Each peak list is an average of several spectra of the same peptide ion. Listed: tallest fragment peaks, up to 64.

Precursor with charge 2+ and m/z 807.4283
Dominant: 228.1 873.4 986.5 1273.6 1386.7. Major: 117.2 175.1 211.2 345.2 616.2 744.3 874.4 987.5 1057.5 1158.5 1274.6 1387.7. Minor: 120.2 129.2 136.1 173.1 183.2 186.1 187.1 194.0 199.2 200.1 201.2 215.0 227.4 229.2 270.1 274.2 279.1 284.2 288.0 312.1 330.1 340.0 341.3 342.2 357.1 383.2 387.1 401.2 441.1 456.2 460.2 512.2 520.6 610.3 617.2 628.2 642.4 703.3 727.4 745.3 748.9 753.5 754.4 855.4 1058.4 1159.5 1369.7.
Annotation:
y1: 175.1
y2: 274.2
y3: 345.2
y4: 460.2
y6: 616.2
y7: 744.3
y8: 873.4
y9: 986.5
y10: 1057.5
y11: 1158.5
y12: 1273.6
y13: 1386.7
b2: 228.1
b3: 341.3
b4: 456.2
b6: 628.2
y7-NH3: 727.4
y8-H2O: 855.4
y13-NH3: 1369.7
y14-H2O^2: 748.9
b6-H2O: 610.3
a2: 200.1
y6 13C: 617.2
y7 13C: 745.3
y8 13C: 874.4
y9 13C: 987.5
y10 13C: 1058.4
y11 13C: 1159.5
y12 13C: 1274.6
y13 13C: 1387.7
Proposed peptide: VQIDTALEQGVDAVR
Chance of being right: 0.99
Modified residues: none
Formula: C68H116N20O25
Source protein: Chloroplastic group IIB intron splicing facilitator CRS2, chloroplastic (CRS2, Q9M5P4)
Order not fixed by the main ion series: V1-Q2, G10-V11

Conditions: The analysed material came from Zea mays. How were the ions fragmented? By HCD. Fragment m/z values are accurate only to about 0.5.